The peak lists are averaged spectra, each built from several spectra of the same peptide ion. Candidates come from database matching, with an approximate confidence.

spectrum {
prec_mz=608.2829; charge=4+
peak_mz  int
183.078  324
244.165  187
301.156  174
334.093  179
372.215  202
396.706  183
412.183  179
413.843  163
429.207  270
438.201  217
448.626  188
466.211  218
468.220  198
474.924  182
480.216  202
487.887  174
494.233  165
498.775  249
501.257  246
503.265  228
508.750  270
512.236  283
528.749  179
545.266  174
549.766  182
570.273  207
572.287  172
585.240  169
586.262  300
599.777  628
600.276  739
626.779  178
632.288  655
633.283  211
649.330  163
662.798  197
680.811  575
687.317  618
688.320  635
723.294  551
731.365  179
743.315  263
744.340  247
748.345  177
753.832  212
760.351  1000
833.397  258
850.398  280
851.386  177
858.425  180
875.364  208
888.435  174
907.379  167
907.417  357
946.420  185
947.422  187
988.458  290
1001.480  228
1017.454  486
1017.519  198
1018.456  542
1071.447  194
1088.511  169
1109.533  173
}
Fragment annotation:
244.17	y2 +PK
372.22	y3 +Q
501.26	y4 +E
687.32	y6 +GE
850.40	y7 +Y
907.42	y8 +G
851.39	y15(2+)
858.43	b7
494.23	b8(2+) +E
1088.51	b9 +T
680.81	b12(2+) +QGS
662.80	y12-H2O(2+)
1071.45	b9-NH3
599.78	b10-H2O(2+)
600.28	b10-NH3(2+)
753.83	b13-NH3(2+)
Possible identities:
1. KPKPYDEETQGSYGYGEEQPK	99%
Modifications: none; Chemical formula: C107H156N26O39; Calculated mass: 2429.1023 Da; Intensity explained: 29%; Stretches of unproven order: K1-D6, Q10-S12, G16-E17, P20-K21

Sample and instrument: This one is from Zea mays. MS2 fragmentation method: CID.